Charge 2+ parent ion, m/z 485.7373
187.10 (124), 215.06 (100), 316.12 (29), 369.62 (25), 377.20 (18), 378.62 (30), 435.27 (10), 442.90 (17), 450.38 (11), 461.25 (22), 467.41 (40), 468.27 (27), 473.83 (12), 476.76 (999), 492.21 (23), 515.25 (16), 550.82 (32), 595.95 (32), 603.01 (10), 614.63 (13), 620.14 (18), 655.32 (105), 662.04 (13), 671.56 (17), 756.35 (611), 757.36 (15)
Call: TLTYDMAR
Conf.: secure
Modified residues: none; Molecular formula: C41H67N11O14S; Precursor error: +1.1 ppm; Share of listed intensity explained: 89%; Backbone bonds with an ion: 4 of 7; Measured neutral mass: 969.460 Da; Residues the ladder does not order: T1-L2, M6-R8
Explained peaks: 476.76 precursor-H2O++, 756.35 y6, 187.10 a2, 655.32 y5, 215.06 b2, 378.62 y6++, 316.12 b3, 369.62 y6-H2O++, 492.21 y4, 461.25 b4-H2O, 377.20 y3, 757.36 y6 isotope

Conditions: The digest was prepared with trypsin. Mass spectrometer: LTQ Orbitrap Velos. Fragmentation method: CID. Expect fragment mass errors of up to 0.5 m/z.